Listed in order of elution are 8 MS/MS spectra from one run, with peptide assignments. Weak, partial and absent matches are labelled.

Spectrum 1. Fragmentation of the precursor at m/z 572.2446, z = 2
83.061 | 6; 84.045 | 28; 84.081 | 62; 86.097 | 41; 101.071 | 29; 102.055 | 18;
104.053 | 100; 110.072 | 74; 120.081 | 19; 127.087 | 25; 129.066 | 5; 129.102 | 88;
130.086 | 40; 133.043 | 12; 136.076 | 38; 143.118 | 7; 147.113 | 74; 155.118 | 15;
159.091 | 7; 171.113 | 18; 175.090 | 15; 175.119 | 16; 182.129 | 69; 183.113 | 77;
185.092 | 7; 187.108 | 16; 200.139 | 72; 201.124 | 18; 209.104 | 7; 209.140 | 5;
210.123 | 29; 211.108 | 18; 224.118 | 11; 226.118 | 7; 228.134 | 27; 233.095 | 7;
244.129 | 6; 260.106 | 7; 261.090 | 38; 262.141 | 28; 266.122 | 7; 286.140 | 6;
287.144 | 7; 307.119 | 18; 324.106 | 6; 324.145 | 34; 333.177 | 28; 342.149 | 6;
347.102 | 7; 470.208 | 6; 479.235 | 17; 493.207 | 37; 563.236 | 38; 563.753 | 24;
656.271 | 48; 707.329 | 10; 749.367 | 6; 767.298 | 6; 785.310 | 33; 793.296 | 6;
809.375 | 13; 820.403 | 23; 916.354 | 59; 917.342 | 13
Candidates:
  QVMEYC[Carbamidomethyl]ADK, 99%
Molecular formula: C47H74N12O17S2
Backbone bonds with an ion: 7 of 8
Organism: Myxococcus xanthus
Neutral mass: 1142.475 Da
What each peak is:
- immonium M, 104.053
- y1-H2O, 129.102
- y1, 147.113
- a2, 200.139
- immonium K-NH3, 84.081
- y7, 916.354
- y5, 656.271
- y1-NH3, 130.086
- immonium Y, 136.076
- internal ME, 261.090
- p-H2O²⁺, 563.236
- y4, 493.207
- y6, 785.310
- b2-H2O, 210.123
- a1, 101.071
- y2, 262.141
- immonium E-H2O, 84.045
- y3, 333.177
- b2, 228.134
- b2-NH3, 211.108
- immonium E, 102.055
- immonium C(cam), 133.043
- internal C[Carbamidomethyl]AD, 347.102
- internal ME-CO, 233.095
- b3-NH3, 342.149
- y6-H2O, 767.298
- y2-H2O, 244.129
- b6-H2O, 793.296
- b4-H2O, 470.208

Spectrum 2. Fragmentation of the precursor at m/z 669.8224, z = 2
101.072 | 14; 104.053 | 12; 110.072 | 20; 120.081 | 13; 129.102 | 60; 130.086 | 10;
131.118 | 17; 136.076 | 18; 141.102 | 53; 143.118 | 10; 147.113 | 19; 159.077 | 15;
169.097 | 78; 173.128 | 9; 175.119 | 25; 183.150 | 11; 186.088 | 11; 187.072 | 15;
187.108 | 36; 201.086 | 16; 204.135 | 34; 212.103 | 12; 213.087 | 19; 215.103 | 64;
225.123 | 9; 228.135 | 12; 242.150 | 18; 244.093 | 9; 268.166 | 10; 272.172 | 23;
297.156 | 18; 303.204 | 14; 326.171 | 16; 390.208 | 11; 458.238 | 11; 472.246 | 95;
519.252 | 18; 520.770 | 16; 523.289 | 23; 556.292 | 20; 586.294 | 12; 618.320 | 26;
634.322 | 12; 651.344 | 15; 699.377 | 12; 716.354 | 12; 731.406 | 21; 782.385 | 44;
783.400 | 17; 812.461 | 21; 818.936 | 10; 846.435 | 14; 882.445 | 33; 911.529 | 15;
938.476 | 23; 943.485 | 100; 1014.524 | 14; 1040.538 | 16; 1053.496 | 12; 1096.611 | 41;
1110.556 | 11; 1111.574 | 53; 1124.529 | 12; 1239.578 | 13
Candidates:
  VDADGVMQGYVGK, 99%
Molecular formula: C57H91N15O20S
Backbone bonds with an ion: 10 of 12
Organism: Myxococcus xanthus
Neutral mass: 1337.630 Da
What each peak is:
- b2, 215.103
- y1-H2O, 129.102
- y7, 782.385
- a2, 187.108
- y2, 204.135
- y5, 523.289
- y9, 938.476
- y1, 147.113
- immonium Y, 136.076
- y6²⁺, 326.171
- y6, 651.344
- y3, 303.204
- immonium Q, 101.072
- y12, 1239.578
- y11, 1124.529
- y6-NH3, 634.322
- immonium M, 104.053
- y10, 1053.496
- y1-NH3, 130.086
- internal ADG, 244.093
Probably co-isolated: AGVPAPDIVESGAR, 2+, precursor 669.85. Ions: y1 175.119, b3 228.135, y4 390.208, y5 519.252, y6 618.320, y7 731.406, y8 846.435, y9 943.485, y10 1014.524, y11 1111.574

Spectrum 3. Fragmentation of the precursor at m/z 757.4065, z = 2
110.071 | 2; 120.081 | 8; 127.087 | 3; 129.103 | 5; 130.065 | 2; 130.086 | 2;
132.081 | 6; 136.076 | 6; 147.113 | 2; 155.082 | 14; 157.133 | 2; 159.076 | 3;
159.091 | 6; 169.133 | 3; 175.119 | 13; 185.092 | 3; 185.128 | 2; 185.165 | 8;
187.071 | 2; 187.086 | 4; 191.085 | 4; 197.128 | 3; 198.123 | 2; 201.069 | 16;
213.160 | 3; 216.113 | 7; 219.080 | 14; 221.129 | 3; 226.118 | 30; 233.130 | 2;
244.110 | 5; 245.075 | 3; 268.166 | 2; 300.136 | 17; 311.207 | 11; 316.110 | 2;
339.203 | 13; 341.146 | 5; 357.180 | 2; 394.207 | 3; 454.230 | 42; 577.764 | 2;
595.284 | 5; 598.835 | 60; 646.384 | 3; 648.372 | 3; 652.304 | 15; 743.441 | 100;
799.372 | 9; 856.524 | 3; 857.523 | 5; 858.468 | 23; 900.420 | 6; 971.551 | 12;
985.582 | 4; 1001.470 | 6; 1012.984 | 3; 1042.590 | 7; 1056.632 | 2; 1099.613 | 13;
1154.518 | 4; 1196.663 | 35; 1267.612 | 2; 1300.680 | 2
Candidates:
  MSVPGALDPSTGLIR, 99%
Molecular formula: C65H112N18O21S
Backbone bonds with an ion: 9 of 14
Organism: Myxococcus xanthus
Neutral mass: 1512.798 Da
What each peak is:
- y7, 743.441
- y12²⁺, 598.835
- internal PGALD, 454.230
- y12, 1196.663
- internal PGA, 226.118
- y8, 858.468
- b3-H2O, 300.136
- b2-H2O, 201.069
- internal PG, 155.082
- b2, 219.080
- y1, 175.119
- y11, 1099.613
- internal PGAL, 339.203
- y9, 971.551
- y10, 1042.590
- a2, 191.085
- internal PS, 185.092
- y13²⁺, 648.372
- internal TG, 159.076
- internal VP, 197.128
- internal VP-CO, 169.133
- internal PG-CO, 127.087
- y6, 646.384
- internal AL, 185.128
- internal AL-CO, 157.133

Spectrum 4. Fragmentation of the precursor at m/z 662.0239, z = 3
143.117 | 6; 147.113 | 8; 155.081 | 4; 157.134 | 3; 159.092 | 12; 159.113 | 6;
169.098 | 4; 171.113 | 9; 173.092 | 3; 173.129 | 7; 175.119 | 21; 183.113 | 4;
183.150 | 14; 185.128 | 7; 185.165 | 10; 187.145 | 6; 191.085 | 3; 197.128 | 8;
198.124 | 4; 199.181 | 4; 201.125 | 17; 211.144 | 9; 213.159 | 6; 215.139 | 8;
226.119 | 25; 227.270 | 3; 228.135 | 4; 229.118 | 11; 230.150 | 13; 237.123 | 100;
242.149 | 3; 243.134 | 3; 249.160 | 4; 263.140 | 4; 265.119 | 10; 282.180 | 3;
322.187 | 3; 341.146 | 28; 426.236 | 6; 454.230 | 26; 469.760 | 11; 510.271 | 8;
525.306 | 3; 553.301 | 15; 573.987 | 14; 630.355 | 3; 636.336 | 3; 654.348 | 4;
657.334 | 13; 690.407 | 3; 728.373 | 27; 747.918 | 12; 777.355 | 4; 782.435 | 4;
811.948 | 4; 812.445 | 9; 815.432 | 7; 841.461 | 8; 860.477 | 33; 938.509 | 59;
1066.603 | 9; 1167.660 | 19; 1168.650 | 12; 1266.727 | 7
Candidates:
  TYPQDLVTKPIAFFTSR, 99%
Molecular formula: C93H142N22O26
Backbone bonds with an ion: 13 of 16
Organism: Myxococcus xanthus
Neutral mass: 1983.050 Da
What each peak is:
- a2, 237.123
- y8, 938.509
- y15²⁺, 860.477
- internal PQD, 341.146
- y6, 728.373
- internal PQDL, 454.230
- internal PQ, 226.119
- y1, 175.119
- y10, 1167.660
- internal VT, 201.125
- internal PQDLV, 553.301
- internal PI-CO, 183.150
- y15³⁺, 573.987
- internal TK, 230.150
- y5, 657.334
- y13²⁺, 747.918
- y8²⁺, 469.760
- internal DL, 229.118
- internal LV-CO, 185.165
- b2, 265.119
- y9, 1066.603
- internal PI, 211.144
- y7, 841.461
- y4, 510.271
- internal IA, 185.128
- y11, 1266.727
- internal VT-CO, 173.129
- internal LV, 213.159
- y14²⁺, 811.948
- internal PQ-CO, 198.124
- internal VT-H2O, 183.113
- internal PQDLVT, 654.348
- internal PIA, 282.180
- y12²⁺, 690.407
- internal IA-CO, 157.134

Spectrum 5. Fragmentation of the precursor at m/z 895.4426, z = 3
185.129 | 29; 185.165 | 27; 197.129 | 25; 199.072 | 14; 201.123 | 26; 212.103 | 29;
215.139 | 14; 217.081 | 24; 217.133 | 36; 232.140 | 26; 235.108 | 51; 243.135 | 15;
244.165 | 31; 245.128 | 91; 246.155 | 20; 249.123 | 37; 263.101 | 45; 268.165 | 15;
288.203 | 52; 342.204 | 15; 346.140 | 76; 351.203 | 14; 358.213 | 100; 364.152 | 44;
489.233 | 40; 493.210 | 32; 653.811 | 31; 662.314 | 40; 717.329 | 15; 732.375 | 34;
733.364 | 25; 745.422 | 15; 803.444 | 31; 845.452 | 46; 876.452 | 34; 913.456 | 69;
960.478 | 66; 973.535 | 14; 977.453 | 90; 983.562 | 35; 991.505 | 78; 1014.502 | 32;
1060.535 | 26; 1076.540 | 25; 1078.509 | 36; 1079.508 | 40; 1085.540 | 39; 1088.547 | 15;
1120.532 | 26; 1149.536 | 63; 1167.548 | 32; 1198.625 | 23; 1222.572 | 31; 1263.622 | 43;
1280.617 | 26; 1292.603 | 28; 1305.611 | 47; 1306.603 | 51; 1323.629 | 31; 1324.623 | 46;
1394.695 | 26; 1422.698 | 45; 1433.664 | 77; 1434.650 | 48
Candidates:
  RIEEGFLDFDTVIATPDM[Oxidation]MGVVGR, 45%
  RIEEGFLDFDTVIATPDMM[Oxidation]GVVGR, 45%
Organism: Myxococcus xanthus
Neutral mass: 2683.306 Da
What each peak is, assuming the first:
- y9, 977.453
- internal FDT-H2O, 346.140
- y9-CH4SO, 913.456
- b8, 960.478
- y11, 1149.536
- b11-NH3, 1306.603
- b11-H2O, 1305.611
- b7, 845.452
- b11+i, 1324.623
- b12, 1422.698
- internal FDT, 364.152
- b11²⁺, 662.314
- y9²⁺, 489.233
- y10+i, 1079.508
- y11-CH4SO, 1085.540
- y10, 1078.509
- b6, 732.375
- y10-CH4SO, 1014.502
- b10, 1222.572
- b11, 1323.629
- y2, 232.140
- a12, 1394.695
- y12-CH4SO, 1198.625

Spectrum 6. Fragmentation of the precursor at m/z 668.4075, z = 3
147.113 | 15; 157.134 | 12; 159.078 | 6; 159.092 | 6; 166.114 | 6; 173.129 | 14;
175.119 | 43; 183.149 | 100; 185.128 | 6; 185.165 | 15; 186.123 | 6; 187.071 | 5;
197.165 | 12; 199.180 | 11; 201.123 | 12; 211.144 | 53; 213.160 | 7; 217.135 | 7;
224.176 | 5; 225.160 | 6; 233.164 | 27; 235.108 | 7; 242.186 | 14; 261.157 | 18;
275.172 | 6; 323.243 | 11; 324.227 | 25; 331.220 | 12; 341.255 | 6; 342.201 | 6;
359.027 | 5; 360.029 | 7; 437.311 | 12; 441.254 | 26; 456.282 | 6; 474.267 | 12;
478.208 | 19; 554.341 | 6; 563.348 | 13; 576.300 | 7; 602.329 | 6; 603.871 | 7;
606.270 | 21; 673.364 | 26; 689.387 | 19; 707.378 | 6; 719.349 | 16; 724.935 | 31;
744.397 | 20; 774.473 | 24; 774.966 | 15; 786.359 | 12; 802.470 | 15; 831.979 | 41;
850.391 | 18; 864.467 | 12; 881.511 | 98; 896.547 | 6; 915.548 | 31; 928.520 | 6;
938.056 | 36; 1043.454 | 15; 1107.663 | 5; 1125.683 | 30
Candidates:
  KLVDVLEVLLPGVAPERR, 99%
Molecular formula: C91H159N25O25
Backbone bonds with an ion: 10 of 17
Organism: Myxococcus xanthus
Neutral mass: 2002.201 Da
What each peak is:
- y1, 175.119
- y15²⁺, 831.979
- y17²⁺, 938.056
- y13²⁺, 724.935
- y8²⁺, 441.254
- b3-NH3, 324.227
- y14²⁺, 774.473
- b2, 242.186
- y8-NH3, 864.467
- y2, 331.220
- b3-H2O, 323.243
- y11²⁺, 603.871
- b4, 456.282
- y10²⁺, 554.341
- b2-NH3, 225.160
- internal VLE, 342.201
- y2²⁺, 166.114
- b3, 341.255
- b8, 896.547
- b2-H2O, 224.176
- y10, 1107.663
Probably co-isolated: HLGWYEAADLMIQGMDR, 3+, precursor 669.31. Ions: y4 478.208, y5 606.270, y6 719.349, b6 786.359, y7 850.391, b9 1043.454

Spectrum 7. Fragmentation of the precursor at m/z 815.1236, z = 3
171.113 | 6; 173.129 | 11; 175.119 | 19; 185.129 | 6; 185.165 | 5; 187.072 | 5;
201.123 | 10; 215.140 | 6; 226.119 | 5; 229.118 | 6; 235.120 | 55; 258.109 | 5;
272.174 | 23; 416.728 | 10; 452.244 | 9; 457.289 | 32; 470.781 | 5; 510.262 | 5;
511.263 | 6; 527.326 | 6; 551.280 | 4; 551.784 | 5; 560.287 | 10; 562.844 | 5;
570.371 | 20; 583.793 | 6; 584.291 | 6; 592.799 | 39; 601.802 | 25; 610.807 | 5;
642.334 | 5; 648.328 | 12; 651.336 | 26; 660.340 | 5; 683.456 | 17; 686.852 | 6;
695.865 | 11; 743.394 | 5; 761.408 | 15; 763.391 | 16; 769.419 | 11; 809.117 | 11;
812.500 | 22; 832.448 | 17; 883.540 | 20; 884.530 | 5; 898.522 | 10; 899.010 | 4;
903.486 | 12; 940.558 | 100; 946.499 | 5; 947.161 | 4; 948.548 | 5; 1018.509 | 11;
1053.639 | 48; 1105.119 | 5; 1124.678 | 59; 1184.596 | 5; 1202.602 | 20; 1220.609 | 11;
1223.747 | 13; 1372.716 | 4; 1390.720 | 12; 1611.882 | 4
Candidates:
  HPGAWVLAADTTVALGAELLGKPR, 99%
Molecular formula: C111H179N31O31
Backbone bonds with an ion: 18 of 23
Organism: Myxococcus xanthus
Neutral mass: 2442.349 Da
What each peak is:
- y9, 940.558
- y11, 1124.678
- b2, 235.120
- y10, 1053.639
- y4, 457.289
- b13-H2O²⁺, 651.336
- b12-H2O²⁺, 601.802
- y2, 272.174
- y7, 812.500
- y5, 570.371
- b12-H2O, 1202.602
- y8, 883.540
- y1, 175.119
- y6, 683.456
- b8, 832.448
- b7, 761.408
- y12, 1223.747
- b14, 1390.720
- b6, 648.328
- b9, 903.486
- internal TV-CO, 173.129
- b12, 1220.609
- p-H2O³⁺, 809.117
- b14²⁺, 695.865
- b10, 1018.509
- b11²⁺, 560.287
- b8²⁺, 416.728
- internal TV, 201.123
- y18²⁺, 898.522
- b9²⁺, 452.244
- b14-H2O²⁺, 686.852
- y10²⁺, 527.326
- internal PGAWV, 511.263
- internal VA, 171.113
- internal LA, 185.129
- b13²⁺, 660.340
- y11²⁺, 562.844
- internal PGA, 226.119
- y9²⁺, 470.781
- internal AD, 187.072
- y22²⁺, 1105.119
- internal AAD, 258.109
- b11-H2O²⁺+i, 551.784
- b7-H2O, 743.394
- b12²⁺, 610.807
- b11-H2O²⁺, 551.280
- b14-H2O, 1372.716

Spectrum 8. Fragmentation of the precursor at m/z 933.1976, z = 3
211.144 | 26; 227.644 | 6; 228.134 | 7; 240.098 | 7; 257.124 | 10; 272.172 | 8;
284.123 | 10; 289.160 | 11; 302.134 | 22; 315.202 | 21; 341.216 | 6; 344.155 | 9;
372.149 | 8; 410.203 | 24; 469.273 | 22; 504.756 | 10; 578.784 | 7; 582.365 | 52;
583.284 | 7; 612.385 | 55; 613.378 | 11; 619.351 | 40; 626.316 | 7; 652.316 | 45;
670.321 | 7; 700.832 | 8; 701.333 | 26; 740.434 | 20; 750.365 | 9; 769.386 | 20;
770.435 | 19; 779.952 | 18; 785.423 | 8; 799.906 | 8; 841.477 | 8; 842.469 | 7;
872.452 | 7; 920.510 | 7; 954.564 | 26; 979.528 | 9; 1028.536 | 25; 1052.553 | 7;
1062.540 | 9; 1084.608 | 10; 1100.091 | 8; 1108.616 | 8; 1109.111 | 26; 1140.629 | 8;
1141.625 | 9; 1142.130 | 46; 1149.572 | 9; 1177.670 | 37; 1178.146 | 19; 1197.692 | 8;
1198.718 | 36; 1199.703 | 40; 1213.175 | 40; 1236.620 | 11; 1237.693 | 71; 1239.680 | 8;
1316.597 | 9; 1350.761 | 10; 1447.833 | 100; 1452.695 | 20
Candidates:
  LVQQLPPGSMLSVPLPADTLQPLLGGR, 90%
Molecular formula: C126H213N33O36S
Backbone bonds with an ion: 11 of 26
Organism: Myxococcus xanthus
Neutral mass: 2796.571 Da
What each peak is:
- y14, 1447.833
- y12, 1237.693
- y6, 612.385
- b5, 582.365
- y12²⁺, 619.351
- y9, 954.564
- b4, 469.273
- y7, 740.434
- y3, 289.160
- internal PAD, 284.123
- b13, 1350.761
- y11+i, 1141.625
- y11, 1140.629
- y22-NH3²⁺, 1100.091
- y22²⁺, 1108.616
- internal LGG, 228.134
- y10-NH3, 1052.553
- b9, 920.510
- internal PADTLQ, 626.316
- b3, 341.216

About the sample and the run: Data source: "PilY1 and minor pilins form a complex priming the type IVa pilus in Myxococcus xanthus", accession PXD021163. organism=Myxococcus xanthus DK 1622. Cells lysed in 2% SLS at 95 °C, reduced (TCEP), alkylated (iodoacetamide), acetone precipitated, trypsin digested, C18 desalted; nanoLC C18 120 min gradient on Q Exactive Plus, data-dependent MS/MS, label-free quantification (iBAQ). Experimental condition: strain: DK1622 derivative. The sample was digested using trypsin.